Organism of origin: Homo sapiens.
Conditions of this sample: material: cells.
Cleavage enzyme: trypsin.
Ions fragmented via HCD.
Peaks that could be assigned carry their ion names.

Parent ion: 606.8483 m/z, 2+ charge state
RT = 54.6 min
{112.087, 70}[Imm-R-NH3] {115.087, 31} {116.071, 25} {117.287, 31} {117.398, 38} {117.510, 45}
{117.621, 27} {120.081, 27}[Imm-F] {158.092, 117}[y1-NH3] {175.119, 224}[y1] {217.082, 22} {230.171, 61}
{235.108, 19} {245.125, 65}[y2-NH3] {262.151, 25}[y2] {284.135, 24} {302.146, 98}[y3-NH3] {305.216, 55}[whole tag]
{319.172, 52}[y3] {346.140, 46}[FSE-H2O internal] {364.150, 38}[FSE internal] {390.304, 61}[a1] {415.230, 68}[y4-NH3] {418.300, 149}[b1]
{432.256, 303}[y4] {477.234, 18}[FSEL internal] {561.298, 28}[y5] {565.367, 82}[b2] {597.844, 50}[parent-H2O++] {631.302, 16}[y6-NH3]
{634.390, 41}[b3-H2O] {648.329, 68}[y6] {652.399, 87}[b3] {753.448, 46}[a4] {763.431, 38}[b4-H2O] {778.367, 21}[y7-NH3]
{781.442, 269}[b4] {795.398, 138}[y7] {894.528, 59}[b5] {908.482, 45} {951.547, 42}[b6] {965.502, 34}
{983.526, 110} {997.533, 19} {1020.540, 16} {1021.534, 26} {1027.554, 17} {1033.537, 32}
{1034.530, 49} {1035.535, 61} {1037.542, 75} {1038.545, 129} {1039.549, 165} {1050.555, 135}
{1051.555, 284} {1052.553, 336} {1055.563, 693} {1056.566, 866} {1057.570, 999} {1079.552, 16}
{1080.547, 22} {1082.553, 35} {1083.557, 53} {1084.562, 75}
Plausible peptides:
1) (+304.21)-LFSELGSR | almost certain
Modifications: a TMTpro tag on the N-terminus
Chemical formula: C48[13C]7H90N12[15N]2O16
Mass error: -1.2 ppm
Matched intensity: 34%
Bonds covered: 7 of 7
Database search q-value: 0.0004
Organism: Homo sapiens
Measured neutral mass: 1211.682 Da